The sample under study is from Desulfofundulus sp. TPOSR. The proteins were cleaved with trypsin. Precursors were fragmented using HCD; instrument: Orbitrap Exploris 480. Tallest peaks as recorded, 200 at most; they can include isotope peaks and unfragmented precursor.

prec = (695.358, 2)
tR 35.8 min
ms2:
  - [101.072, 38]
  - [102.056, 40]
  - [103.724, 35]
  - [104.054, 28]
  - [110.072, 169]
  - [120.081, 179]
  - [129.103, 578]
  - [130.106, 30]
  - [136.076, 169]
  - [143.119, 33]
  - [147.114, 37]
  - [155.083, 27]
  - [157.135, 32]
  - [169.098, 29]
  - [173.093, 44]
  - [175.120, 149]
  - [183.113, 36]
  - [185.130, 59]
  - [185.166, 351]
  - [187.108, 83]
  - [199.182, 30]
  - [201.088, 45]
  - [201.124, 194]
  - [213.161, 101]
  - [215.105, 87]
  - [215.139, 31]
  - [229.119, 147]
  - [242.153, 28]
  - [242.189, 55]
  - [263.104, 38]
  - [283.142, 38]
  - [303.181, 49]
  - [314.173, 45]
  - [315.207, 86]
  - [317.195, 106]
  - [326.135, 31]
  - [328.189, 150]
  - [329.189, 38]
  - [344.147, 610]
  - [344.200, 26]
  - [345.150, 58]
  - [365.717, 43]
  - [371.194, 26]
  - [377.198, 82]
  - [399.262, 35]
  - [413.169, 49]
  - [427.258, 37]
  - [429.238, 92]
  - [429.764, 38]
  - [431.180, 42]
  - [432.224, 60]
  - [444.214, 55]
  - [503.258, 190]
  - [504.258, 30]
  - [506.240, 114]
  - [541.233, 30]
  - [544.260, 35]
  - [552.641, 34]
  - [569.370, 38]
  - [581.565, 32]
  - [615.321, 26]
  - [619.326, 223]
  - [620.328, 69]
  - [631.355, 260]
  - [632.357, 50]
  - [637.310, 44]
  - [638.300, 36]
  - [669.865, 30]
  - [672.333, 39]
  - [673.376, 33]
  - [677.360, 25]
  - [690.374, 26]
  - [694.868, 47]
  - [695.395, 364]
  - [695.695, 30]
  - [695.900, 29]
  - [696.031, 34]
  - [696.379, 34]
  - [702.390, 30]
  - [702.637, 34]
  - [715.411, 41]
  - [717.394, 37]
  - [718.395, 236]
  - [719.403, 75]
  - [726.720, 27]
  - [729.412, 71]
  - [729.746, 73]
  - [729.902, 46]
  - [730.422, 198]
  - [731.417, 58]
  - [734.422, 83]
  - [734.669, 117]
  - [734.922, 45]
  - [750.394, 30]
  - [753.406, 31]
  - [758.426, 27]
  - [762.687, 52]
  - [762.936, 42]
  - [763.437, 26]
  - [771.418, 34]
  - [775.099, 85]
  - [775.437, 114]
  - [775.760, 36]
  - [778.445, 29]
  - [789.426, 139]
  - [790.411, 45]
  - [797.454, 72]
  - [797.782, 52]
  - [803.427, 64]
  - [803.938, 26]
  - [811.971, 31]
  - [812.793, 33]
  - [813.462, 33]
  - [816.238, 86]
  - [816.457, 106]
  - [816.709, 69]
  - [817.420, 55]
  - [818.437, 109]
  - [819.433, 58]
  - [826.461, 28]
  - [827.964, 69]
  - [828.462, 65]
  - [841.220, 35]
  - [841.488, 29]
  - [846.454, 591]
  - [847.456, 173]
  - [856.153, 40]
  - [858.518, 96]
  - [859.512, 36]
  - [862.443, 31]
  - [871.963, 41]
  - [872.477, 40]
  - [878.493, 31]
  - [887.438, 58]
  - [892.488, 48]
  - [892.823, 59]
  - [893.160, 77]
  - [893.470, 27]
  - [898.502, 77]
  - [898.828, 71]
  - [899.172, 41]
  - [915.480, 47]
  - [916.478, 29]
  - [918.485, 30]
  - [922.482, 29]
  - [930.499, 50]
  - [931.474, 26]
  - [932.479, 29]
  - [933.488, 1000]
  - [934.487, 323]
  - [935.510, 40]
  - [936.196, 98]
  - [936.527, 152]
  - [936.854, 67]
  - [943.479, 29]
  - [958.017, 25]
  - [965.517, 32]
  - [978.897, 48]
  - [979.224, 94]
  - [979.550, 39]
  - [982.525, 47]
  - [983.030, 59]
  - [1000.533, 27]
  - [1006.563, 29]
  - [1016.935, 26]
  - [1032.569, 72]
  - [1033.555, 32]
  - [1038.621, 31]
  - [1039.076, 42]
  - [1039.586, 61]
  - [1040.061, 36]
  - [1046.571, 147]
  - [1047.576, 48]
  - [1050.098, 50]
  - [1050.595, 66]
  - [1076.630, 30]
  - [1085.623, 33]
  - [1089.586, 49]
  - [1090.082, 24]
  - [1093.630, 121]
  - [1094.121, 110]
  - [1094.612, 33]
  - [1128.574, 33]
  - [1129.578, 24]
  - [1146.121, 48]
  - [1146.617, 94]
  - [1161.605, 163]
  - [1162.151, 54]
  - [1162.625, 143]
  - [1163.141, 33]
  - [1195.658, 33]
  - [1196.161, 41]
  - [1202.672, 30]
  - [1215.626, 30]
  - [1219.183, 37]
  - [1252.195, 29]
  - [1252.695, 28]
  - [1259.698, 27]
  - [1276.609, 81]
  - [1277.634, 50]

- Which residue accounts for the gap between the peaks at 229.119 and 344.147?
  The residue mass of aspartate (D) is 115.027, which matches the gap of 115.028.

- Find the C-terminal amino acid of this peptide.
  Arginine, symbol R.

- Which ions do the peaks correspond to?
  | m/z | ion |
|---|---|
| 175.120 | y1 +R |
| 377.198 | y3 +MA |
| 506.240 | y4 +E |
| 619.326 | y5 +L |
| 718.395 | y6 +V |
| 789.426 | y7 +A |
| 846.454 | y8 +G |
| 933.488 | y9 +S |
| 1046.571 | y10 +L |
| 1161.605 | y11 +D |
| 229.119 | b2 +LD |
| 344.147 | b3 +D |
| 544.260 | b5 +LS |
| 771.418 | y7-H2O |
| 915.480 | y9-H2O |
| 326.135 | b3-H2O |
| 201.124 | a2 |
| 431.180 | int DDLS |
| 102.056 | imm. E |
| 104.054 | imm. M |
| 345.150 | b3 isotope |
| 620.328 | y5 isotope |
| 719.403 | y6 isotope |
| 847.456 | y8 isotope |
| 916.478 | y9-H2O isotope |
| 934.487 | y9 isotope |
| 1047.576 | y10 isotope |

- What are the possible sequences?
  LDDLSGAVLEMAR - 0.99